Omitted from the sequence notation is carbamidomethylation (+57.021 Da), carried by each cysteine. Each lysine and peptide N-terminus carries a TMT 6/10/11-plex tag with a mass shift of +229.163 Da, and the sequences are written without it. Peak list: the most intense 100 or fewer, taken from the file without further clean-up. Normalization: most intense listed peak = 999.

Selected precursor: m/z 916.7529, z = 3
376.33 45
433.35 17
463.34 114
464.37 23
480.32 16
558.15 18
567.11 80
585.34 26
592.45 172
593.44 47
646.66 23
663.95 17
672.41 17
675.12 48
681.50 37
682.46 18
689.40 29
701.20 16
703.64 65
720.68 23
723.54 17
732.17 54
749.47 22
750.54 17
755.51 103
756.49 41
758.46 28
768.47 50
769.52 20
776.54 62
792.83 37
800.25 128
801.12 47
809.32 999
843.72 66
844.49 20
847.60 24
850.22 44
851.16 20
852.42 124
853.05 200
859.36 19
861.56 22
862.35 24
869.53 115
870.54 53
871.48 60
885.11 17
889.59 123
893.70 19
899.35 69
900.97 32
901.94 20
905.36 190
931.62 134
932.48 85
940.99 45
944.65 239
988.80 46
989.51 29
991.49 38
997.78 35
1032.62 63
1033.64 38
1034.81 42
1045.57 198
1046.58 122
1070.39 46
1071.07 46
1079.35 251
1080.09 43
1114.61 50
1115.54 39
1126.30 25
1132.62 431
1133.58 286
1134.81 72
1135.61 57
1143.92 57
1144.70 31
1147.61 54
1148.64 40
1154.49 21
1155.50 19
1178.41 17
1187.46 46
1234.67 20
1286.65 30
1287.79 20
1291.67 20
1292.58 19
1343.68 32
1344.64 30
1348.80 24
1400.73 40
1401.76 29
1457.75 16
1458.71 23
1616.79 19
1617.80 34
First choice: SYSNSYNSPGGGGGSDYNYESK (secure, 99%)
Mods: only the fixed ones
Formula: C112[13C]8H172N28[15N]2O44
Calculated mass: 2747.2353 Da
Mass error: +0.6 ppm
Matched intensity: 61%
Bonds covered: 17 of 21
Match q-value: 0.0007
Protein match: Interleukin enhancer-binding factor 3 (ILF3, Q12906)
Taxon: Homo sapiens
Peptide ends: one end was not made by the enzyme
Fragment matches:
y(14)++: 809.32
b(8): 1132.62
b(8) isotope: 1133.58
b(19)++: 1079.35
b(7): 1045.57
y(3): 592.45
b(6) or b(17)-H2O++: 931.62
y(15)++ or y(5)-NH3: 852.42
b(7) isotope: 1046.58
y(5): 869.53
y(2): 463.34
y(4): 755.51
b(8)++: 567.11
y(11)++: 703.64
y(6): 1032.62
y(7): 1147.61
y(12)++: 732.17
y(5) isotope: 870.54
b(5): 768.47
b(8)-H2O: 1114.61
y(3) isotope: 593.44
y(1): 376.33
y(4) isotope: 756.49
y(7) isotope: 1148.64
b(12): 1400.73
y(6) isotope: 1033.64
b(4): 681.50
b(11): 1343.68
b(11) isotope: 1344.64
b(10): 1286.65
b(12) isotope: 1401.76
y(10): 1348.80
y(2) isotope: 464.37
b(10) isotope: 1287.79
b(5) isotope: 769.52
y(9): 1291.67
y(8): 1234.67
y(14): 1616.79
y(9) isotope: 1292.58
b(4) isotope: 682.46
b(13): 1457.75
b(2): 480.32

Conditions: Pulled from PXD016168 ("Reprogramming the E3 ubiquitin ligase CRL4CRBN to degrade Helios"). organism=Homo sapiens. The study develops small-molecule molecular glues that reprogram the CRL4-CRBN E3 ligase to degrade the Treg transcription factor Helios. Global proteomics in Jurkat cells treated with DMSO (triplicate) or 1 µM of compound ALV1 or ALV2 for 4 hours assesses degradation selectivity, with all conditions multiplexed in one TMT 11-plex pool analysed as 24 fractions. Enzymatic digestion was performed using trypsin. Recorded with CID fragmentation (instrument: Orbitrap Fusion Lumos). Low-resolution MS/MS; allow 0.5 m/z on fragment masses.